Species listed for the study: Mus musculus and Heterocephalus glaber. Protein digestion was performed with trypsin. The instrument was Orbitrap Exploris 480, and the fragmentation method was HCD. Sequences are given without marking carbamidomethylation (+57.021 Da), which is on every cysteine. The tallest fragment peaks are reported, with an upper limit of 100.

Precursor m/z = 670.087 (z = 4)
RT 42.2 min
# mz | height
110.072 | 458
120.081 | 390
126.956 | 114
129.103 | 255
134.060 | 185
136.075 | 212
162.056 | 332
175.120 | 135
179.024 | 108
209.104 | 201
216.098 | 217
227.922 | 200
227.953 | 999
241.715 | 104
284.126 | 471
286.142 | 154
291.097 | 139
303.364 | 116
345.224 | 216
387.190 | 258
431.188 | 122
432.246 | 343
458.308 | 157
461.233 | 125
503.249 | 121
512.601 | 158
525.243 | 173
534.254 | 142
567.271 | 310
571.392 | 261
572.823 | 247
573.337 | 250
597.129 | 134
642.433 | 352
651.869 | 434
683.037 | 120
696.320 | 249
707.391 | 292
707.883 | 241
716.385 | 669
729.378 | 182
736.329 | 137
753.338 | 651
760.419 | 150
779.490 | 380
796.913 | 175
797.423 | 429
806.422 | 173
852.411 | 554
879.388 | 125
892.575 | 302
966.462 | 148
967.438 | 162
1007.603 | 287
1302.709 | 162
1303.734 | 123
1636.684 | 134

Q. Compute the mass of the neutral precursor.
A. 2676.319 Da, found by subtracting 1.00728 from the m/z and multiplying the difference by 4.

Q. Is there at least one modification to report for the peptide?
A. Yes. Reportable: oxidation on M3.

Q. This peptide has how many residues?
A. Its length is 24 residues.

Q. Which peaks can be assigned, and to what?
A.
m/z 175.120: y1 +R
m/z 345.224: y3 +LG
m/z 458.308: y4 +I
m/z 571.392: y5 +L
m/z 642.433: y6 +A
m/z 779.490: y7 +H
m/z 892.575: y8 +I
m/z 1007.603: y9 +D
m/z 1302.709: y12 +GTH
m/z 651.869: y12 2+
m/z 716.385: y13 2+ +E
m/z 209.104: b2 +HA
m/z 707.391: y13-H2O 2+
m/z 707.883: y13-NH3 2+
m/z 286.142: internal EGV
m/z 110.072: immonium H
m/z 136.075: immonium Y

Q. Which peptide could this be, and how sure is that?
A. HAM[Oxidation]NLEGVNTYEGTHDIHALILGR
Est. probability: 0.95

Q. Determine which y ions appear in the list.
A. y1, y3, y4, y5, y6, y7, y8, y9, y12 and y13.

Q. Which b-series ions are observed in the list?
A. b2.

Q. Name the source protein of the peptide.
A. Glutaryl-CoA dehydrogenase, mitochondrial (GW7_16083, G5BYW3, Heterocephalus glaber), residues 404 to 427 (not unique: other genes encoding it, 1).

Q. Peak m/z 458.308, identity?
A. You are looking at y4 at m/z 458.308, which corresponds to the last 4 residues (ILGR), charge 1+.